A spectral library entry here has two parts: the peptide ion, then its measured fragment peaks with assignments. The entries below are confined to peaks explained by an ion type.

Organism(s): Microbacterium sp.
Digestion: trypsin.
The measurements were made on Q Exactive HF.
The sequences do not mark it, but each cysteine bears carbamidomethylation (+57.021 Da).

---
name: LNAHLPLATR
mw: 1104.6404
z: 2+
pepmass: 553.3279
peak_mz: [86.097, 110.072, 112.087, 175.119, 209.104, 223.155, 228.135, 251.150, 408.238, 436.233, 557.343, 670.425, 807.486, 878.521]
I: [100, 34, 4, 16, 13, 5, 16, 6, 14, 17, 64, 29, 12, 5]
annotation: ["immonium L/I", "immonium H", "immonium R-NH3", "y1+", "internal AH", "internal HL-CO", "b2+", "internal HL", "a4+", "b4+", "y5+", "y6+", "y7+", "y8+"]
Conf.: 0.99

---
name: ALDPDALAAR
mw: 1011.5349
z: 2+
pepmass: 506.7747
peak_mz: [70.066, 86.097, 88.040, 157.134, 175.119, 185.092, 185.128, 213.087, 229.118, 246.156, 284.125, 300.156, 317.193, 328.114, 397.208, 399.151, 430.278, 501.315, 512.238, 616.342, 713.394, 828.421]
I: [29, 56, 1, 100, 11, 10, 51, 13, 9, 3, 8, 16, 9, 6, 1, 2, 13, 31, 1, 21, 66, 21]
annotation: ["immonium P", "immonium L/I", "immonium D", "a2+", "y1+", "internal DP-CO", "b2+", "internal DP", "internal LD", "y2+", "internal PDA", "b3+", "y3+", "internal DPD", "b4+", "internal DPDA", "y4+", "y5+", "b5+", "y6+", "y7+", "y8+"]
Conf.: 0.99

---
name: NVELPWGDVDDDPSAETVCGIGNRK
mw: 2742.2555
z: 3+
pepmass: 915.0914
peak_mz: [197.091, 201.087, 211.143, 214.118, 215.140, 229.117, 243.133, 256.145, 272.123, 284.140, 325.150, 326.134, 341.158, 343.160, 385.171, 439.219, 456.249, 474.279, 555.255, 644.385, 670.280, 804.416, 903.477, 1002.948, 1004.533, 1133.569, 1144.526, 1204.604, 1291.626, 1371.648, 1388.694, 1503.737, 1618.749, 1733.747]
I: [11, 2, 2, 100, 2, 4, 4, 13, 2, 14, 7, 8, 4, 86, 2, 2, 9, 11, 5, 8, 9, 14, 4, 2, 10, 4, 8, 4, 4, 4, 51, 9, 8, 5]
annotation: ["b2-NH3+", "internal AE", "internal LP", "b2+", "internal EL-CO", "internal VE", "internal EL", "internal PW-CO", "internal GDV", "internal PW", "b3-H2O+", "b3-NH3+", "internal PWG", "b3+", "internal PSAE", "b4-NH3+", "b4+", "y4+", "internal PWGDV", "y6+", "internal PWGDVD", "y7+", "y8+", "y19++", "y9+", "y10+", "y21++", "y11+", "y12+", "y13-NH3+", "y13+", "y14+", "y15+", "y16+"]
Conf.: 0.99